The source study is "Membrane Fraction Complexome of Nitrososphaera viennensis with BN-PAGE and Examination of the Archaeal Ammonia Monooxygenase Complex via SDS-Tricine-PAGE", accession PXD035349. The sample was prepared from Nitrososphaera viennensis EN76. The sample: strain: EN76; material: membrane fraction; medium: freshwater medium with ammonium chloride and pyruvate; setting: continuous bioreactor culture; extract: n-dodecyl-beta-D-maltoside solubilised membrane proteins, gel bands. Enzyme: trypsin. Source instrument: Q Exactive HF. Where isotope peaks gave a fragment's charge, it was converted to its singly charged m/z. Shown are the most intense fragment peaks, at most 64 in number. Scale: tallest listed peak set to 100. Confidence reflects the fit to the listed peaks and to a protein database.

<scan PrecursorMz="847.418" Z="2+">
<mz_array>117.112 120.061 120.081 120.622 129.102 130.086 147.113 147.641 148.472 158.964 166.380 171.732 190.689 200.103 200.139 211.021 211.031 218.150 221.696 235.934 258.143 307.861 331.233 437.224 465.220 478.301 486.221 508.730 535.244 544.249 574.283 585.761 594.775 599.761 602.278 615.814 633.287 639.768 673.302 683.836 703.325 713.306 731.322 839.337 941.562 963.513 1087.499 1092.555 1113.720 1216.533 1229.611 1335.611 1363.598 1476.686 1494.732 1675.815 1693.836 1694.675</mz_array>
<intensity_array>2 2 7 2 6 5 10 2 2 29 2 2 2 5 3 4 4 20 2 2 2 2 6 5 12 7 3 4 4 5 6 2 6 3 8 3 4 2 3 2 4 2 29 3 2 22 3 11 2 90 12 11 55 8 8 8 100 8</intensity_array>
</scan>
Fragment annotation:
| m/z | ion |
|---|---|
| 120.08 | imm(F) |
| 129.10 | y1-H2O |
| 130.09 | y1-NH3 |
| 147.11 | y1 |
| 200.10 | b2 |
| 200.14 | y2-H2O |
| 218.15 | y2 |
| 331.23 | y3 |
| 437.22 | a5 |
| 465.22 | b5 |
| 478.30 | y4 |
| 486.22 | int(PTSAE) |
| 508.73 | b10^2 |
| 535.24 | b11-H2O^2 |
| 544.25 | b11^2 |
| 574.28 | a6 |
| 599.76 | b12-H2O^2 |
| 602.28 | b6 |
| 633.29 | int(PTSAEF) |
| 673.30 | b13-H2O^2 |
| 683.84 | y12^2 |
| 703.33 | a7 |
| 713.31 | b7-H2O |
| 731.32 | b7 |
| 963.51 | y9 |
| 1087.50 | b11 |
| 1092.56 | y10 |
| 1216.53 | b12 |
| 1229.61 | y11 |
| 1335.61 | a13 |
| 1363.60 | b13 |
| 1476.69 | b14 |
| 1494.73 | y14 |
| 1693.84 | precursor |
Likeliest peptide: AQAGHHEPTSAEFIAK
Match confidence: 99%
Other candidates: none in contention
Modifications: none
Molecular formula: C74H112N22O24
Calculated mass: 1692.8220 Da
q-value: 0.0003
Neutral mass: 1692.821 Da
Order taken from the database: A1-Q2, A3-G4, P8-S10